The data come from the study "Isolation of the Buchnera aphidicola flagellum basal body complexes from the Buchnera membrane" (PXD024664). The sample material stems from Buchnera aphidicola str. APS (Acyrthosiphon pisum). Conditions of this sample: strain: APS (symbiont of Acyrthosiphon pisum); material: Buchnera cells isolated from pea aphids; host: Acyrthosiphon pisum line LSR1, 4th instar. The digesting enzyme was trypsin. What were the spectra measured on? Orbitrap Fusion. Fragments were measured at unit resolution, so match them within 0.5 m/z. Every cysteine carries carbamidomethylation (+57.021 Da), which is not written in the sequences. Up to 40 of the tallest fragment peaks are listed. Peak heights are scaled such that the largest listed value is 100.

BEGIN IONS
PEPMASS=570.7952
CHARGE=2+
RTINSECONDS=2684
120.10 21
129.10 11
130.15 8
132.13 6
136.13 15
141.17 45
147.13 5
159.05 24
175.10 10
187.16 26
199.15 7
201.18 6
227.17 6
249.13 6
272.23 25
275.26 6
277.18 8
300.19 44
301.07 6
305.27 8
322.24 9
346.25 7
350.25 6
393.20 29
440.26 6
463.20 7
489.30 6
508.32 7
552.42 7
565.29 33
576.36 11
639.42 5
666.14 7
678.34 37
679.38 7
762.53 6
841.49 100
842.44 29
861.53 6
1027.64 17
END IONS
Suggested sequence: IWYIGDAFR 0.99
PTMs: none
Elemental formula: C56H77N13O13
Cleavages seen: 8 of 8
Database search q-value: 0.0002
Neutral mass: 1139.576 Da
Order taken from the database: none
Ions assigned: 120.10 [immonium F], 136.13 [immonium Y], 159.05 [immonium W], 175.10 [y1], 272.23 [a2], 300.19 [b2], 305.27 [y2-NH3], 322.24 [y2], 393.20 [y3], 463.20 [b3], 508.32 [y4], 565.29 [y5], 576.36 [b4], 678.34 [y6], 679.38 [y6 iso1], 841.49 [y7], 842.44 [y7 iso1], 1027.64 [y8]